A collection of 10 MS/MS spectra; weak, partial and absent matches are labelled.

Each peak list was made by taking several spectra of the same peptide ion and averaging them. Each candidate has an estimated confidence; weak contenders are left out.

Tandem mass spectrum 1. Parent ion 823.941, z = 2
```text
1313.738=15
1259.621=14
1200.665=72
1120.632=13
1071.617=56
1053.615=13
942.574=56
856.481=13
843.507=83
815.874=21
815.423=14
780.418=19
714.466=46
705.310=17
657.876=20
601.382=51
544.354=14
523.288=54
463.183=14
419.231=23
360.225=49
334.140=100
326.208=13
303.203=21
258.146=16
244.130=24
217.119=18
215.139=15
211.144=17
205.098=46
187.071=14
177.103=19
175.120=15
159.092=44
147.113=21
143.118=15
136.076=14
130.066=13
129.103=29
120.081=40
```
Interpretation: FGEIEEVELGRIQK, confident, 99%
Taxon: Escherichia coli
Explained peaks: 334.140: b3, 843.507: y7, 1200.665: y10, 1071.617: y9, 942.574: y8, 601.382: y5, 205.098: b2, 714.466: y6, 120.081: Imm-F, 129.103: y1-H2O, 147.113: y1, 177.103: a2, 705.310: b6, 258.146: y2-NH3, 1313.738: y11, 544.354: y4, 187.071: int GE, 815.423: parent-NH3++, 1259.621: b11, 1053.615: y9-H2O

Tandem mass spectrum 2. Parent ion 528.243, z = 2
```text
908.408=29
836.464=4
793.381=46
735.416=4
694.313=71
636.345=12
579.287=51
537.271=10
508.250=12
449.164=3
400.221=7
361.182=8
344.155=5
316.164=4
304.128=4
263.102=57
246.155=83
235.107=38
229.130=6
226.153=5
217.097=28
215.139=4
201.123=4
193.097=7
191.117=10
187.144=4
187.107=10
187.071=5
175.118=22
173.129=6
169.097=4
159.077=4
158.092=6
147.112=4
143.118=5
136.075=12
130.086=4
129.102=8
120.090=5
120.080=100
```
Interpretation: FDVDAFDAR, confident, 99%
Taxon: Escherichia coli
Explained peaks: 120.080: Imm-F, 246.155: y2, 694.313: y6, 263.102: b2, 579.287: y5, 793.381: y7, 235.107: a2, 908.408: y8, 175.118: y1, 508.250: y4, 361.182: y3, 158.092: y1-NH3, 229.130: y2-NH3, 187.071: int DA, 159.077: int DA-CO, 449.164: int DAFD

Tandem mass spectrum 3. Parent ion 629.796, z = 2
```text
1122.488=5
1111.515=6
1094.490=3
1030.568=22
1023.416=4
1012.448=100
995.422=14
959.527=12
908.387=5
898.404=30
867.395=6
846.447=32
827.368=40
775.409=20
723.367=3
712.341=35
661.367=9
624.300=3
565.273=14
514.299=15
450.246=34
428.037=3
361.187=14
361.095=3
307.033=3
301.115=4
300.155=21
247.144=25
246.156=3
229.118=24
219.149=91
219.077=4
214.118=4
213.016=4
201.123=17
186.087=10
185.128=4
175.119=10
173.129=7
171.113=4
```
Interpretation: FVNADFDGFAR, confident, 99%
Taxon: Escherichia coli
Explained peaks: 1012.448: y9, 219.149: a2, 827.368: y7, 712.341: y6, 450.246: y4, 898.404: y8, 247.144: b2, 995.422: b9-H2O, 361.187: b3, 565.273: y5, 175.119: y1, 186.087: int NA, 1111.515: y10, 214.118: int VN, 301.115: int NAD, 246.156: y2, 1094.490: y10-NH3

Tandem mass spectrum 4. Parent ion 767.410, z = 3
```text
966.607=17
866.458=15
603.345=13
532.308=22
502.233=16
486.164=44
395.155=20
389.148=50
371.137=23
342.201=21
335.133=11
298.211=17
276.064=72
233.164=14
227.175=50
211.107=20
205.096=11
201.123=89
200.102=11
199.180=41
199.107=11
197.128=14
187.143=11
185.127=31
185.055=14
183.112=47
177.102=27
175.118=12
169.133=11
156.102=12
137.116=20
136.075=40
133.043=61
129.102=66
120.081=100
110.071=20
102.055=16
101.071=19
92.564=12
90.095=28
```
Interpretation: EVC[Carbamidomethyl]DLLLLAQGKLDEAKGQSI, tentative, 60%
Explained peaks: 201.123: a2, 133.043: Imm-C(cam), 389.148: b3, 486.164: b4-H2O, 371.137: b3-H2O, 532.308: y5, 342.201: int DLL, 211.107: b2-H2O, 101.071: Imm-Q, 298.211: int LLA, 502.233: int C[Carbamidomethyl]DLL, 102.055: a1, 603.345: y6

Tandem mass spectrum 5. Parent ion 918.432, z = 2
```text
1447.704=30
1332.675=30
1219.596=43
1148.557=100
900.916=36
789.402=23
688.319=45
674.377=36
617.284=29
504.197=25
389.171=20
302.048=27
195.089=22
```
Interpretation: GHGHDLAPFDDYHKAR, fairly confident, 90%
Taxon: Escherichia coli
Explained peaks: 1148.557: y9, 688.319: b7, 1219.596: y10, 674.377: y5, 1447.704: y12, 1332.675: y11, 617.284: b6, 504.197: b5, 789.402: y6, 195.089: b2, 389.171: b4

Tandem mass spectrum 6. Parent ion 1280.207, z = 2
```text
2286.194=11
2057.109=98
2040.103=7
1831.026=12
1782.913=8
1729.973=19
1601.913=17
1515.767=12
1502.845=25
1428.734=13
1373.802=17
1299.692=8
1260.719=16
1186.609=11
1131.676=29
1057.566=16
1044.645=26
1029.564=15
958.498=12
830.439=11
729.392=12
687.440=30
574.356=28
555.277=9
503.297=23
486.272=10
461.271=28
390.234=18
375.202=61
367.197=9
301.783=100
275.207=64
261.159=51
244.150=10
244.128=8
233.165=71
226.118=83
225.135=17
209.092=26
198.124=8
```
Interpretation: FINKPETGAVELESPFILLADKK, confident, 99%
Taxon: Escherichia coli
Explained peaks: 2057.109: y19, 233.165: a2, 275.207: y2, 375.202: b3, 261.159: b2, 687.440: y6, 1131.676: y10, 461.271: y4, 574.356: y5, 1044.645: y9, 1502.845: y13, 503.297: b4, 1729.973: y16, 390.234: y3, 1373.802: y12, 1601.913: y14, 1057.566: b10, 1260.719: y11, 1029.564: a10, 1428.734: b13, 729.392: b6, 958.498: b9, 1831.026: y17, 1515.767: b14, 1186.609: b11, 830.439: b7, 486.272: b4-NH3, 555.277: int PETGAV, 1299.692: b12, 244.128: int DK, 2040.103: y19-NH3

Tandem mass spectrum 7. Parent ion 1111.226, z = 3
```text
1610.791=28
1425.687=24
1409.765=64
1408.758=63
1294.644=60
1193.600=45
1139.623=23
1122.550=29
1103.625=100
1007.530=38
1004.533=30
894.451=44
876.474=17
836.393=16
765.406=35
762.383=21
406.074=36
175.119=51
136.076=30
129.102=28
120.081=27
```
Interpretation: GALDVALGHLGVPFTC[Carbamidomethyl]IGQMTADIEGLC[Carbamidomethyl]FIR, fairly confident, 90%
Taxon: Escherichia coli
Explained peaks: 1103.625: b12, 1294.644: y11, 175.119: y1, 1193.600: y10, 894.451: y7, 1007.530: y8, 765.406: y6, 1122.550: y9, 1610.791: y14, 120.081: Imm-F, 1425.687: y12

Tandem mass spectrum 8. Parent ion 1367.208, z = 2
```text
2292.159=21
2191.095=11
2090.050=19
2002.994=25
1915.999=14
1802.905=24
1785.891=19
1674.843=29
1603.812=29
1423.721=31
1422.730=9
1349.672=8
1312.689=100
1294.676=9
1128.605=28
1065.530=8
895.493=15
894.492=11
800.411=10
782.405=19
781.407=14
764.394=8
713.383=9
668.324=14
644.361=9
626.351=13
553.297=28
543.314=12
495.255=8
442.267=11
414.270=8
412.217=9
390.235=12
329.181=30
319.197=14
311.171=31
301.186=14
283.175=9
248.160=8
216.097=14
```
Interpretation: GASIITTSSIQAYQPSPHLLDYAATK, confident, 99%
Taxon: Escherichia coli
Explained peaks: 1312.689: y12, 311.171: b4-H2O, 1423.721: y13-NH3, 329.181: b4, 1603.812: y14, 1674.843: y15, 553.297: y5, 1128.605: y10, 1802.905: y16, 2292.159: y21, 1785.891: y16-NH3, 2090.050: y19, 668.324: y6, 1915.999: y17, 301.186: y3-H2O, 216.097: b3, 319.197: y3, 781.407: y7, 626.351: b7-H2O, 543.314: b6, 390.235: y4, 2191.095: y20, 442.267: b5, 894.492: y8, 800.411: b9-H2O, 644.361: b7, 1422.730: y13-H2O, 1294.676: y12-H2O, 713.383: b8-H2O, 414.270: a5, 248.160: y2

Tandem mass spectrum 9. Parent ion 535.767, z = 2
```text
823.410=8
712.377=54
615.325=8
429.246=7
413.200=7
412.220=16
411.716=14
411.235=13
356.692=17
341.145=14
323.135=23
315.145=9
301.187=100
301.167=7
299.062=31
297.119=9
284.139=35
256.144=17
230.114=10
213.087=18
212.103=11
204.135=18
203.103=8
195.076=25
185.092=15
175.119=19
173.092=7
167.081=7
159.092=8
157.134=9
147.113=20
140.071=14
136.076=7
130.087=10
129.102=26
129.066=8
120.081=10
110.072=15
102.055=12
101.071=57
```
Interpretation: ETQPWQPGK, confident, 99%
Explained peaks: 301.187: y3, 101.071: Imm-Q, 712.377: y6, 284.139: int PW, 129.102: y1-H2O, 147.113: y1, 204.135: y2, 213.087: b2-H2O, 356.692: y6++, 256.144: int PW-CO, 412.220: y4-NH3, 341.145: b3-H2O, 411.235: y4-H2O, 102.055: a1, 212.103: int TQ-H2O, 230.114: int TQ, 130.087: y1-NH3, 315.145: int WQ, 203.103: a2, 159.092: Imm-W, 823.410: y7-NH3, 615.325: y5, 429.246: y4

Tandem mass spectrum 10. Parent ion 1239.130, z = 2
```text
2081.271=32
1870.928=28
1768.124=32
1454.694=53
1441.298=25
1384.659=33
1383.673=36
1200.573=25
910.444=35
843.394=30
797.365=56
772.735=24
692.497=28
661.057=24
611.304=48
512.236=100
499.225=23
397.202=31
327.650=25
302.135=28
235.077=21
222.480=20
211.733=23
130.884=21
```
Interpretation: E[Glu->pyro-Glu]VSVDVDALLAAINEISESEVHR, fairly confident, 90%
Taxon: Escherichia coli
Explained peaks: 512.236: b5, 797.365: b8, 1454.694: y13, 611.304: b6, 1383.673: y12, 910.444: b9, 1384.659: y12 isotope, 397.202: b4, 843.394: y7, 302.135: int SVD

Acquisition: The sample was obtained from Escherichia coli. Fragmentation was carried out by HCD.